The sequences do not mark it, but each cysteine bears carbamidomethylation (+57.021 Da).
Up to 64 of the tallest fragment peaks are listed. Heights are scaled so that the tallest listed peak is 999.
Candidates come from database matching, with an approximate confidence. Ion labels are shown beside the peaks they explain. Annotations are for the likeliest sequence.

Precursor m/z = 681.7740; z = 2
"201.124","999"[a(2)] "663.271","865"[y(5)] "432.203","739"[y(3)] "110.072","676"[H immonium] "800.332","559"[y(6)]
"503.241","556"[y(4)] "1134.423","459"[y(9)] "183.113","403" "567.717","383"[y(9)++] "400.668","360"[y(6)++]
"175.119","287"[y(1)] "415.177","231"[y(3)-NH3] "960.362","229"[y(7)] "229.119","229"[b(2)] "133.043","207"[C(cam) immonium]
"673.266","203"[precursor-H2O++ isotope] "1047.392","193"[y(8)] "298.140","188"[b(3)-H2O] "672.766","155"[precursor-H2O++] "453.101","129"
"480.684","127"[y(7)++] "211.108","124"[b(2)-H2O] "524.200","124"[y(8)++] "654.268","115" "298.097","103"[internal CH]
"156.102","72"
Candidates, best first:
1) EVSSCHCAPCR 99%
Modified residues: only the fixed ones
Chemical formula: C51H83N19O19S3
Intensity explained: 92%
Bonds covered: 8 of 10
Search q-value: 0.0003
Species: Equus caballus
Measured neutral mass: 1361.533 Da
Order taken from the database: E1-V2, P9-C10

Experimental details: The sample originates from Equus caballus. Conditions of this sample: material: synovial fluid; digestion: Lys-C then trypsin. Protein digestion was performed with trypsin. Instrument of acquisition: Q Exactive.